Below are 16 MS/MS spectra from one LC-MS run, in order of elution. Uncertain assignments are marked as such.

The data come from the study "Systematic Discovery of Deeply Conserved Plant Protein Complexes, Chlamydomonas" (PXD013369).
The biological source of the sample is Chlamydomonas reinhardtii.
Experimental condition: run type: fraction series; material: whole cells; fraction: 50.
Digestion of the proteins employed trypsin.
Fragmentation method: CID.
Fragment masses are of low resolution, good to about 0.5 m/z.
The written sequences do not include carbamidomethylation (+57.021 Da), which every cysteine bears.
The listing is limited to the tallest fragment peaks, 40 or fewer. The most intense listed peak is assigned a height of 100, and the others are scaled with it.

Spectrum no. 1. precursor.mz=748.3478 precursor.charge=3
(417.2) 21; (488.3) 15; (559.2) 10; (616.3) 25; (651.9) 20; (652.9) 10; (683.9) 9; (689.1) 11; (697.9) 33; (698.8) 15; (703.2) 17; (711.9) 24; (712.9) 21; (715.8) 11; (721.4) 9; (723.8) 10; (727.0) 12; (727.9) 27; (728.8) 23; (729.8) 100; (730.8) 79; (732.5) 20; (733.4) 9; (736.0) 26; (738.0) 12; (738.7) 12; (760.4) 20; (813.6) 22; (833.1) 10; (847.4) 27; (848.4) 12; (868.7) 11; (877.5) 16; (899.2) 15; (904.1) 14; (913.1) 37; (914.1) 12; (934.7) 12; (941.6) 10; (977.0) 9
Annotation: y5 at 417.2, y6 at 488.3, y7 at 559.2, y8 at 616.3, b16++ at 697.9, y9 at 703.2, b17-H2O++ at 732.5, y10 at 760.4, b19++ at 813.6, y11 at 847.4, y11 M+1 at 848.4, b21++ at 877.5, y21++ at 899.2, b22-H2O++ at 904.1, b22++ at 913.1, y22++ at 934.7, b23++ at 941.6, b24++ at 977.0
Candidate: GSSAAASDAHPTNAGVSGSGAAGAGGR via the M+2 peak
Estimated confidence: strong
Modified residues: none; Chemical formula: C87H141N33O37; Bond coverage: 11 of 26; Species: Chlamydomonas reinhardtii

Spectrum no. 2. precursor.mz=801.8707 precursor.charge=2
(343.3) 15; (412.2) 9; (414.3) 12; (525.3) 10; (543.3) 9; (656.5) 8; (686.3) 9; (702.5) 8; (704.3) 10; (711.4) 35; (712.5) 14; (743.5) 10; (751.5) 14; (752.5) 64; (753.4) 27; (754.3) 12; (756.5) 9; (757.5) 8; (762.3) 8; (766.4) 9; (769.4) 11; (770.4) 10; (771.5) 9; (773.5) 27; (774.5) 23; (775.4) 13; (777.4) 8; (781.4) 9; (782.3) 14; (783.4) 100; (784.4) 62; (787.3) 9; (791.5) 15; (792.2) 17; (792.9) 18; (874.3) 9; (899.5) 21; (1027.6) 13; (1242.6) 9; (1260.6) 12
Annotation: y3 at 343.3, y4 at 414.3, b9-H2O at 686.3, b9 at 704.3, y7 at 711.4, y7 M+1 at 712.5, y8-NH3 at 781.4, b10-H2O at 787.3, precursor-H2O++ at 792.9, b11-H2O at 874.3, y9 at 899.5, y11 at 1027.6, b15-H2O at 1242.6, b15 at 1260.6
Candidate: SN(deam)GGSGDGATSPSLAPAR
Estimated confidence: moderate

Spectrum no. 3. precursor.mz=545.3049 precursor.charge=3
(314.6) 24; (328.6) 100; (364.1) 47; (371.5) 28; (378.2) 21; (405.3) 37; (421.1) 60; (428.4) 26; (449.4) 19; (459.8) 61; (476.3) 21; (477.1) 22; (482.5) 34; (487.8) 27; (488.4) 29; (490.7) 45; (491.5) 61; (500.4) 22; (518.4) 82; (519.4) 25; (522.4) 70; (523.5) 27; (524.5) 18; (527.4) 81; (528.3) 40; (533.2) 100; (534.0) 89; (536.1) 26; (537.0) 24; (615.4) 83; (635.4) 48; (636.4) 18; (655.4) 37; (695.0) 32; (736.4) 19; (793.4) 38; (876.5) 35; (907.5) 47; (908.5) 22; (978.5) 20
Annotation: b6++ at 364.1, b3 or b10+++ at 371.5, b7++ at 421.1, b8++ or b12+++ at 449.4, b4 at 518.4, b4 M+1 at 519.4, y4 at 522.4, y4 M+1 at 523.5, y5 at 635.4, y5 M+1 at 636.4, b5 at 655.4, y6 at 736.4, y7 at 793.4, y8 at 907.5, y8 M+1 at 908.5, y9 at 978.5
Candidate: RITFHANGTIYALR via the M+1 peak
Estimated confidence: very strong
Modified residues: none; Chemical formula: C74H117N23O19; Bond coverage: 7 of 13; Species: Chlamydomonas reinhardtii

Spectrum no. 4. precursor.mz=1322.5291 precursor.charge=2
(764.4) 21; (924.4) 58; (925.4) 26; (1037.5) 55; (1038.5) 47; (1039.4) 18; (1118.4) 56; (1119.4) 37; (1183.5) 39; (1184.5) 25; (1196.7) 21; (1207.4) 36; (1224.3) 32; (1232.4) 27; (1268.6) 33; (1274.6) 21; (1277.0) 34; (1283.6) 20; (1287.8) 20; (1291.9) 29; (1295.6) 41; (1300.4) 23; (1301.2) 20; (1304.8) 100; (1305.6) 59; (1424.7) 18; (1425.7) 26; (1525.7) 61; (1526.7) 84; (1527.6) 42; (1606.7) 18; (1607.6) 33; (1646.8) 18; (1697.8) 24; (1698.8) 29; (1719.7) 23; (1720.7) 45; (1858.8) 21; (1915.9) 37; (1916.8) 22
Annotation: y6 at 764.4, y7 at 924.4, y7 M+1 at 925.4, y8 at 1037.5, b10 at 1118.4, b10 M+1 at 1119.4, y11 at 1424.7, y12 at 1525.7, b14 at 1606.7, y14 at 1697.8, y14 M+1 at 1698.8, b15 at 1719.7
Candidate: HDCQSTGCGDTNCILCQYNPSR via the M+1 peak
Estimated confidence: strong
Modified residues: only the fixed ones; Chemical formula: C102H159N35O40S4; Bond coverage: 6 of 21; Species: Chlamydomonas reinhardtii

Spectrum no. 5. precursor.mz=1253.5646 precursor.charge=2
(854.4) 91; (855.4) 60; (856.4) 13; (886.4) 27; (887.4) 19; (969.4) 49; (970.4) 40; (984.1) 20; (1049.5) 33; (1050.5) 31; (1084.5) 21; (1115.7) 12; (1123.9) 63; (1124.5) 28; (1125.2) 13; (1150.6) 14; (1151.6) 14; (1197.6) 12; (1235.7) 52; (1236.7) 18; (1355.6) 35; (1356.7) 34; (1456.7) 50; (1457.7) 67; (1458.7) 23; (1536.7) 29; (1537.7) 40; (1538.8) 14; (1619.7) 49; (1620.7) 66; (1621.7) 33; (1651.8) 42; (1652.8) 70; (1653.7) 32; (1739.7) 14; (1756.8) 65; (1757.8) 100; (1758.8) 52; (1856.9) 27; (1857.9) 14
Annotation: y8 at 854.4, y8 M+1 at 855.4, b8 at 886.4, b8 M+1 at 887.4, y9 at 969.4, b9 at 1049.5, y10 at 1084.5, b10 at 1150.6, y11 at 1197.6, y13 at 1355.6, y13 M+1 at 1356.7, y14 at 1456.7, b14 at 1536.7, y15 at 1619.7, b15 at 1651.8, y16-NH3 at 1739.7, y16 at 1756.8
Candidate: SGDYVQVHYTGTLDDGSVFDSSR via the M+1 peak
Estimated confidence: strong
Modified residues: none; Chemical formula: C107H157N29O41; Bond coverage: 8 of 22; Species: Chlamydomonas reinhardtii

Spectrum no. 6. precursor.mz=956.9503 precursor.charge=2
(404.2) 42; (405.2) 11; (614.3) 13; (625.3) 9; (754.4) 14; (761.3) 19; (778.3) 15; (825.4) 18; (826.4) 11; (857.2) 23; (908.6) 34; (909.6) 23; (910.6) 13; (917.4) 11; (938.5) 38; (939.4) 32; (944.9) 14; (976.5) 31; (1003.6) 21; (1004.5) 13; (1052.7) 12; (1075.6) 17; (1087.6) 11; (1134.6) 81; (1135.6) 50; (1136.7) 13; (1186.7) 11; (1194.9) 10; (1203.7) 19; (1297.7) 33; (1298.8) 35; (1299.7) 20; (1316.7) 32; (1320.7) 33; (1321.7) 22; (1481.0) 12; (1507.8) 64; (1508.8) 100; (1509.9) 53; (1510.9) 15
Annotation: y5 at 625.3, y6 at 754.4, b7-NH3 at 761.3, b7 at 778.3, y7 at 825.4, y7 M+1 at 826.4, y15++ at 857.2, y8 at 938.5, b10 at 1087.6, y10 at 1134.6, y10 M+1 at 1135.6, y12 at 1320.7, y12 M+1 at 1321.7
Candidate: AQMNFGEPVLAEASYER via the M+1 peak
Estimated confidence: strong
Modified residues: none; Chemical formula: C83H126N22O28S; Bond coverage: 7 of 16; Species: Chlamydomonas reinhardtii

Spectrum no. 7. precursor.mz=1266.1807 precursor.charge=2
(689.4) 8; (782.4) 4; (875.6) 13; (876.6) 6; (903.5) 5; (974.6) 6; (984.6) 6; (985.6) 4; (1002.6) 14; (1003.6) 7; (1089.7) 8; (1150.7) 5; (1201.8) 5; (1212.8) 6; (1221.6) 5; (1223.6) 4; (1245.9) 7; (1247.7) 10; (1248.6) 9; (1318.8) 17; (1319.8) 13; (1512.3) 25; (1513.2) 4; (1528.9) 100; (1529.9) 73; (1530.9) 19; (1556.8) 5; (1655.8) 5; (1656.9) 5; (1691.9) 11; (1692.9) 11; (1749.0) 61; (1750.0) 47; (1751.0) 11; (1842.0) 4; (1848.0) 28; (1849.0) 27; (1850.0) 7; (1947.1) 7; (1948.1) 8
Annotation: y7 at 689.4, b8 at 782.4, y9 at 875.6, y9 M+1 at 876.6, a10 at 974.6, b10-H2O at 984.6, b10 at 1002.6, b10 M+1 at 1003.6, y11 at 1089.7, b12 at 1212.8, y14 at 1318.8, y14 M+1 at 1319.8, y16 at 1528.9, y16 M+1 at 1529.9, b17 at 1655.8, b17 M+1 at 1656.9, y17 at 1691.9, y17 M+1 at 1692.9, y18 at 1749.0, y18 M+1 at 1750.0, b19 at 1842.0, y19 at 1848.0, y19 M+1 at 1849.0, y20 at 1947.1, y20 M+1 at 1948.1
Candidate: LQDGVAVVGYPIGGDTISVTAGVVSR via the M+1 peak
Estimated confidence: strong
Modified residues: none; Chemical formula: C111H184N30O37; Bond coverage: 9 of 25; Species: Chlamydomonas reinhardtii

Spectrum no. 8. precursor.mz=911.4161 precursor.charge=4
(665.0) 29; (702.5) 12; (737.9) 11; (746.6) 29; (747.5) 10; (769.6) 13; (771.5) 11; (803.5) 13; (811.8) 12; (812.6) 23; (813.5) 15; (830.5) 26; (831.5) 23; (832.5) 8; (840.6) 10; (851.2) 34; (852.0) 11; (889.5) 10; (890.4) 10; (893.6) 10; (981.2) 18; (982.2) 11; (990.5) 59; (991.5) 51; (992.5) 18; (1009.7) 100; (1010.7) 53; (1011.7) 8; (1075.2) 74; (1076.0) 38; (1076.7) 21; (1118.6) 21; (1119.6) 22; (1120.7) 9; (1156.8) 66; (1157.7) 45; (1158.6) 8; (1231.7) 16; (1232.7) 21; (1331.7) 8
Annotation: b11++ at 665.0, b12++ at 746.6, y19+++ at 771.5, b13++ at 811.8, b14++ at 840.6, y14++ at 851.2, b7 at 889.5, y16++ at 981.2, y17++ at 1009.7, y18++ at 1075.2, y19++ at 1156.8, y10-H2O at 1231.7, y10-NH3 at 1232.7
Candidate: LHFTFQDPDNLYMGMEYCAGGELYEQINKR via the M+3 peak
Estimated confidence: weak

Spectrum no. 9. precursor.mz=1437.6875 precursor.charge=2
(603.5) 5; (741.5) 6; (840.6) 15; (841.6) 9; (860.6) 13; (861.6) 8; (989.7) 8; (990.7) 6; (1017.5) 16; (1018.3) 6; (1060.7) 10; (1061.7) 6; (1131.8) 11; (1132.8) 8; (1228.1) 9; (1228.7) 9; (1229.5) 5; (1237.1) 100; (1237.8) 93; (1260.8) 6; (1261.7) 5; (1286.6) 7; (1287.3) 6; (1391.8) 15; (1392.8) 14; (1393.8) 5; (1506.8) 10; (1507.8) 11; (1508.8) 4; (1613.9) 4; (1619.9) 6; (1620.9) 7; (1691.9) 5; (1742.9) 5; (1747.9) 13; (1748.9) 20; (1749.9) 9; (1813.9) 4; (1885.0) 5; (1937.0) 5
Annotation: b8 at 741.5, b9 at 840.6, b9 M+1 at 841.6, y8 at 861.6, y20++ at 1017.5, y22++ at 1131.8, y25-H2O++ at 1228.1, y25++ at 1237.1, y12 at 1261.7, y26++ at 1286.6, y13 at 1392.8, y13 M+1 at 1393.8, y14 at 1507.8, y14 M+1 at 1508.8, y15 at 1620.9, y16 at 1691.9, y17 at 1748.9, y17 M+1 at 1749.9, y19 at 1937.0
Candidate: LGMVPGGEVPGMGALDMEAAEGSIVN(deam)NTR via the M+1 peak
Estimated confidence: weak
Not ruled out: LGMVPGGEVPGMGALDMEAAEGSIVNN(deam)TR via the M+1 peak [weak]
Species: Chlamydomonas reinhardtii

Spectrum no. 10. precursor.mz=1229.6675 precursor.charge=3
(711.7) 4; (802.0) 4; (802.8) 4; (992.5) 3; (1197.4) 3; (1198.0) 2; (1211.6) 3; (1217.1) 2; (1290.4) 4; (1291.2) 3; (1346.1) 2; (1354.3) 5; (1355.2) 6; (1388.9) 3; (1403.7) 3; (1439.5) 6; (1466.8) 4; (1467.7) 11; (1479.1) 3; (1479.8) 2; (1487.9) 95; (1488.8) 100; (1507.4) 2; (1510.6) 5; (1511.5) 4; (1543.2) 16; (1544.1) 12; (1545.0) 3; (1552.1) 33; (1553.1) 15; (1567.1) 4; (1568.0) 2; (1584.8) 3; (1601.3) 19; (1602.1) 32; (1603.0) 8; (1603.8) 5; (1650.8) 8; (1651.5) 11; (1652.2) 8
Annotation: y15++ at 802.0, y28++ at 1466.8, y14-NH3 at 1488.8, y30++ at 1567.1
Candidate: LLLTLLSPHALAGNQLLLSDPNDLHDGSTFTTGLK via the M+1 peak
Estimated confidence: weak

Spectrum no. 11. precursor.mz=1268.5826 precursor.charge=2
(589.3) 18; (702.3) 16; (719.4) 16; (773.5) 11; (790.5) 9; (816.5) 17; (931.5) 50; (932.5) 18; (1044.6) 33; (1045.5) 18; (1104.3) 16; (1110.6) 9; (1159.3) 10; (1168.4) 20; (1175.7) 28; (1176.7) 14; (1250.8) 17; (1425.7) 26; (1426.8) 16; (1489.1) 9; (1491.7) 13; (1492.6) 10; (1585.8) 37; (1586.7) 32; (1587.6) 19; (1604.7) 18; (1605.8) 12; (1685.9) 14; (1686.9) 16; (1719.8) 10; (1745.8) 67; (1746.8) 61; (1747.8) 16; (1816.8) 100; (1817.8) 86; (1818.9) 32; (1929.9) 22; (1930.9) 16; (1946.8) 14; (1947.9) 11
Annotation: y5 or b5-NH3 at 589.3, b6-NH3 at 702.3, b6 at 719.4, b7-NH3 at 773.5, b7 at 790.5, y7 at 816.5, y8 at 931.5, y9 at 1044.6, y9 M+1 at 1045.5, y18++ at 1104.3, b9 at 1110.6, y19-H2O++ at 1159.3, y19++ at 1168.4, y10 at 1175.7, y10 M+1 at 1176.7, y12 at 1425.7, y12 M+1 at 1426.8, b12 at 1491.7, b12 M+1 at 1492.6, y13 at 1585.8, y13 M+1 at 1586.7, b13 at 1604.7, b13 M+1 at 1605.8, b14 at 1719.8, y14 at 1745.8, y14 M+1 at 1746.8, y15 at 1816.8, y15 M+1 at 1817.8, y16 at 1929.9, y16 M+1 at 1930.9, b16 at 1946.8, b16 M+1 at 1947.9
Candidate: VTQYNIACCYSMLDQVEEAIK via the M+1 peak
Estimated confidence: very strong
Modified residues: only the fixed ones; Chemical formula: C108H171N27O37S3; Bond coverage: 12 of 20; Species: Chlamydomonas reinhardtii

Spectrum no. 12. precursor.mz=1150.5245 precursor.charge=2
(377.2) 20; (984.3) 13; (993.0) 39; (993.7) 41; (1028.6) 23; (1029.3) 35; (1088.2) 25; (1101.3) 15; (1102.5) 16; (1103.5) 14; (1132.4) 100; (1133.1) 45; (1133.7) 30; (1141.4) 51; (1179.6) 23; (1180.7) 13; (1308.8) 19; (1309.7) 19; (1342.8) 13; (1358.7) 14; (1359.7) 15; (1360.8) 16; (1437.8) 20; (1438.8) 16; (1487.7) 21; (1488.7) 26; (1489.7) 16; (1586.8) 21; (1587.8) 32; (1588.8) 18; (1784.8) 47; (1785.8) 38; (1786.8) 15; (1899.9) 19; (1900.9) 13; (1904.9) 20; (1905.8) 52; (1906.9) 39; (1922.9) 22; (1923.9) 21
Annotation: y3 at 377.2, b9-H2O at 1102.5, b9-H2O M+1 at 1103.5, precursor-H2O++ at 1141.4, y10 at 1179.6, y10 M+1 at 1180.7, y11 at 1308.8, y11 M+1 at 1309.7, y12 at 1437.8, y12 M+1 at 1438.8, y15 at 1784.8, y15 M+1 at 1785.8, y16 at 1899.9, y16 M+1 at 1900.9, b16-H2O at 1904.9, b16-NH3 at 1905.8, b16-NH3 M+1 at 1906.9, b16 at 1922.9, b16 M+1 at 1923.9
Candidate: QRDDMSEEEALNLLYDAMR via the M+1 peak
Estimated confidence: strong
Modified residues: none; Chemical formula: C94H151N27O36S2; Bond coverage: 6 of 18; Species: Chlamydomonas reinhardtii

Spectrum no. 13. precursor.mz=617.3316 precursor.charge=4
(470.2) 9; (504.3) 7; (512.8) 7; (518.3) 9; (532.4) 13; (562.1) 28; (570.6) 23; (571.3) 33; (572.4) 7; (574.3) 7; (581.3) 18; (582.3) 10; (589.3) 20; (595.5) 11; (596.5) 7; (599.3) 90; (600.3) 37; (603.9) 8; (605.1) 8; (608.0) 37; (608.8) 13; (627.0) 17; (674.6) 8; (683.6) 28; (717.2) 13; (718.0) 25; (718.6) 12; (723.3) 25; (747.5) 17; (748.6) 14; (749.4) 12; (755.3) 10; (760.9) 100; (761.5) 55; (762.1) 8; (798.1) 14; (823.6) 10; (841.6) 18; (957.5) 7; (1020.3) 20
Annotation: y7++ at 512.8, y4 at 562.1, y14+++ at 599.3, y9++ at 627.0, y10++ at 683.6, y17+++ at 723.3, y11++ at 747.5, y18+++ at 760.9, y12++ at 798.1, y13++ at 841.6, y16++ at 1020.3
Candidate: AILQEDISTQLLDWLYHHLR via the M+2 peak
Estimated confidence: very strong
Modified residues: none; Chemical formula: C113H174N30O32; Bond coverage: 11 of 19; Species: Chlamydomonas reinhardtii

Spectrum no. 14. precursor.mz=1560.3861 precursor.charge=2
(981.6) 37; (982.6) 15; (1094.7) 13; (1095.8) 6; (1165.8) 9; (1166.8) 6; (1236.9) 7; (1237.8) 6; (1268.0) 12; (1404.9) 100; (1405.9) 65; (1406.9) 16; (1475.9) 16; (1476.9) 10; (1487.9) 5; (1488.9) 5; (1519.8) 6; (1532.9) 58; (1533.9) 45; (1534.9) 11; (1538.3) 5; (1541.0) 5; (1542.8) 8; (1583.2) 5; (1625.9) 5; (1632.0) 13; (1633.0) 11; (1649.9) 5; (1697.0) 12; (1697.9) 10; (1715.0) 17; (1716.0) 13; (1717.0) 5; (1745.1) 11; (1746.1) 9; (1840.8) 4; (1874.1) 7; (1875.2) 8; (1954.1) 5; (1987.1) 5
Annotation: y10 at 981.6, y10 M+1 at 982.6, y11 at 1094.7, y11 M+1 at 1095.8, y12 at 1165.8, y12 M+1 at 1166.8, y13 at 1236.9, y13 M+1 at 1237.8, y15 at 1404.9, y15 M+1 at 1405.9, y16 at 1475.9, y16 M+1 at 1476.9, b14 at 1487.9, b14 M+1 at 1488.9, y17 at 1532.9, y17 M+1 at 1533.9, b16-H2O at 1625.9, y18 at 1632.0, y18 M+1 at 1633.0, b17-H2O at 1697.0, b17-H2O M+1 at 1697.9, b17 at 1715.0, b17 M+1 at 1716.0, y19 at 1745.1, y19 M+1 at 1746.1, y20 at 1874.1, y20 M+1 at 1875.2, b20 at 1954.1, y21 at 1987.1
Candidate: LYSLESAASPLLELVGAPAAALPAGGVLAQIR via the M+1 peak
Estimated confidence: strong
Modified residues: none; Chemical formula: C142H236N36O42; Bond coverage: 11 of 31; Species: Chlamydomonas reinhardtii

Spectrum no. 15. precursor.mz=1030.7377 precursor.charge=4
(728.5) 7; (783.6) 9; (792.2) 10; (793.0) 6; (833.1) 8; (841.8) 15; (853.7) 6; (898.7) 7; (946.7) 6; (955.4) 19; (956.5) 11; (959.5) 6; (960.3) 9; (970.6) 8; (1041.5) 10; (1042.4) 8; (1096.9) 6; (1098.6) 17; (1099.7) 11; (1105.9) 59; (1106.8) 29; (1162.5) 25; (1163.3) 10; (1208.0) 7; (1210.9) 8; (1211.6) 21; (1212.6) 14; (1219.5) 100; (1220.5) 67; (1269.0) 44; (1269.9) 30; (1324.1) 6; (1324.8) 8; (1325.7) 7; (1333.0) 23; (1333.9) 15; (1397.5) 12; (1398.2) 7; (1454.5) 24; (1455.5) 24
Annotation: b14++ at 792.2, b15++ at 841.8, b16++ at 898.7, b17++ at 955.4, y15++ at 959.5, y7 at 970.6, y8 at 1041.5, y8 M+1 at 1042.4, b10 at 1098.6, b10 M+1 at 1099.7, y17++ at 1105.9, y18++ at 1162.5, b11 at 1211.6, b11 M+1 at 1212.6, y19++ at 1219.5, y20++ at 1269.0, y21++ or b23++ at 1333.0, y22++ at 1397.5
Candidate: VDFHPACEAAINEQVNIEYNVSYLYHALWAYFDR via the M+2 peak
Estimated confidence: weak
Not ruled out: VDFHPACEAAINEQVN(deam)IEYNVSYLYHALWAYFDR via the M+1 peak [very weak]; VDFHPACEAAINEQVNIEYN(deam)VSYLYHALWAYFDR via the M+1 peak [very weak]; VDFHPACEAAIN(deam)EQVNIEYNVSYLYHALWAYFDR via the M+1 peak [very weak]
Either deamidation, or the instrument picked a heavier isotope.
Species: Chlamydomonas reinhardtii

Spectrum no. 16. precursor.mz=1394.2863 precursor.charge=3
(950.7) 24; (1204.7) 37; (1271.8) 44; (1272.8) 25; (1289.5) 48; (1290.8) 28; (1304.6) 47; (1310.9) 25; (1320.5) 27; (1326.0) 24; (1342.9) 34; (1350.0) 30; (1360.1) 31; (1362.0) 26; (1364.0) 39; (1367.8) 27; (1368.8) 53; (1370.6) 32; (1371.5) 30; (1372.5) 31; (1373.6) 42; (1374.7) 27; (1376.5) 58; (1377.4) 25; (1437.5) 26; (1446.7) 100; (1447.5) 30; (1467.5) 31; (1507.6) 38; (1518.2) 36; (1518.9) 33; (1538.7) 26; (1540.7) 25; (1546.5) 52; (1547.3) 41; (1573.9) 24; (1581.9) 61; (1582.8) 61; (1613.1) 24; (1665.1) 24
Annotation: y20++ at 1204.7, b12 at 1289.5, y10 at 1304.6, y25-H2O++ at 1437.5, y25++ at 1446.7, y11 at 1467.5, y12 at 1538.7, y27++ at 1546.5, y28++ at 1581.9
Candidate: AFETNLQTIASINLDAASTFTASCN(deam)AYCDTDFDTFQR
Estimated confidence: weak
Not ruled out: AFETNLQTIASIN(deam)LDAASTFTASCNAYCDTDFDTFQR [very weak]
These differ only in where the modification sits.